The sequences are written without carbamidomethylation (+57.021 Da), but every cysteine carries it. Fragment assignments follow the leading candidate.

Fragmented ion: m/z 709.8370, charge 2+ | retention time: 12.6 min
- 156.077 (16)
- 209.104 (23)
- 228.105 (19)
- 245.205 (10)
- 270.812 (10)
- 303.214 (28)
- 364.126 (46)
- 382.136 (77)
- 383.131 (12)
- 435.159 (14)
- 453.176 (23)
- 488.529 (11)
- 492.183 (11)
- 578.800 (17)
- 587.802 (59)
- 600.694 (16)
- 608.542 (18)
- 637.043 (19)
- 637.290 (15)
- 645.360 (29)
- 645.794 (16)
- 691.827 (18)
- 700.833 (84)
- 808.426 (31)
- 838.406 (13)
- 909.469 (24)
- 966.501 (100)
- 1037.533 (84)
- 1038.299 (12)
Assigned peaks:
int(HA) 209.104
y2 303.214
b3-H2O 364.126
b3 382.136
b4-H2O 435.159
b4 453.176
b5-H2O 492.183
y11-H2O^2 578.800
y11^2 587.802
y6 645.360
p-H2O^2 700.833
y7 808.426
y8 909.469
y9 966.501
y10 1037.533
Rank 1: EDHAGTYGLGDRK - 99%
Modifications: none; Formula: C59H91N19O22; Calculated mass: 1417.6586 Da; Intensity explained: 76%; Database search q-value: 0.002; Measured neutral mass: 1417.659 Da; Order not shown by the fragments: E1-D2, G8-D11, R12-K13

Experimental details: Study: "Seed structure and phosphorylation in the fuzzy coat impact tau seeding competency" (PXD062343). The sample under study is from Homo sapiens. In vitro kinase reaction (2.5 h, 30 °C); SDS-PAGE band excised, reduced, alkylated, in-gel trypsin digest; nano C18 LC (30 min gradient) on Orbitrap Exploris 480, DDA with HCD; phosphosite search with Proteome Discoverer. Recorded for this sample: treatment: GSK3 beta + SAPK4 (MAPK13) + CK1 delta kinases. Peptides were produced with trypsin as the protease. Mass spectrometer Orbitrap Exploris 480, fragmentation HCD.